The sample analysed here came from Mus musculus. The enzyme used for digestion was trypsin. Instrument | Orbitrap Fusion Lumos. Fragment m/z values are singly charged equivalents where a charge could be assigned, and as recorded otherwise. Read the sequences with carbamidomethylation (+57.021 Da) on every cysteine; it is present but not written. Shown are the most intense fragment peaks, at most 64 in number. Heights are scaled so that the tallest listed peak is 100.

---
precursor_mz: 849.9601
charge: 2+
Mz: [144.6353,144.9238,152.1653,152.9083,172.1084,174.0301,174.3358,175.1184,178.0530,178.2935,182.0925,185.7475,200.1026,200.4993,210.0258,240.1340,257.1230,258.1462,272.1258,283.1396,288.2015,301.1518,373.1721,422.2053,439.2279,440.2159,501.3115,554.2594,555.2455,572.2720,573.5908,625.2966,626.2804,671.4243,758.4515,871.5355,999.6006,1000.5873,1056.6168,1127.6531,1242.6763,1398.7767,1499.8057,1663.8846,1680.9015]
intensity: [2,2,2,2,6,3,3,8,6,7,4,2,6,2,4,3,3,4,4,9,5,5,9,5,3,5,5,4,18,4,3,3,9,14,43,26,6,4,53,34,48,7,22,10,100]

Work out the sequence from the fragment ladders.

Since the precursor at m/z 849.9601 has charge 2+, its neutral mass is 1697.906 Da.

The y series is read from the C-terminus and starts from water plus a proton (19.018):
y1 175.1184: +156.1006 = R
y2 288.2015: +113.0831 = L/I
y4 501.3115: +213.1100 = a gap that may be G + R, or N + V (this step gives no order)
y6 671.4243: +170.1128 = a gap that may be A + V, or G + L/I (this step gives no order)
y7 758.4515: +87.0272 = S
y8 871.5355: +113.0840 = L/I
y9 999.6006: +128.0651 = Q
y10 1056.6168: +57.0162 = G
y11 1127.6531: +71.0363 = A
y12 1242.6763: +115.0232 = D
y 1398.7767: +156.1004 = a gap that may be R, or G + V (this step gives no order)
y 1499.8057: +101.0290 = T
Last y -> MH+ (whole peptide): 199.11 = a gap that may be A + Q (this step gives no order)

Take a proton (1.007) as the start and read the b series from the N-terminus:
b2 200.1026: +199.0953 = a gap that may be A + Q (this step gives no order)
b3 301.1518: +101.0492 = T
b5 572.2720: +271.1202 = a gap that may be D + R (this step gives no order)

Sequence with mass gaps: [gap 199.0953]T[gap 156.1004]DAGQLS[gap 170.1128][gap 213.1100]LR. Each L may be isoleucine.

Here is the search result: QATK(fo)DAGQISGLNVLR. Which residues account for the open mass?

Gap 199.0953 -> QA (199.096)
Gap 156.1004 -> K(fo) (156.090)
Gap 170.1128 -> GL (170.106)
Gap 213.1100 -> NV (213.111)
Total: 1697.906 Da calculated, 1697.906 Da from the precursor.

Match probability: 90%
Fragment matches: 1056.62 -> y10, 1242.68 -> y12, 758.45 -> y7, 1127.65 -> y11, 871.54 -> y8, 1499.81 -> y14, 555.25 -> b5-NH3, 671.42 -> y6, 373.17 -> int(TK(fo)D), 626.28 -> b6-NH3, 283.14 -> b3-H2O, 175.12 -> y1, 1398.78 -> y13, 200.10 -> b2, 172.11 -> a2, 999.60 -> y9, 501.31 -> y4, 288.20 -> y2, 440.22 -> b4-NH3, 301.15 -> b3, 182.09 -> b2-H2O, 554.26 -> b5-H2O, 572.27 -> b5, 258.15 -> int(TK(fo)), 272.13 -> int(K(fo)D), 625.30 -> b6-H2O, 439.23 -> b4-H2O, 257.12 -> int(AGQ), 240.13 -> int(TK(fo)-H2O)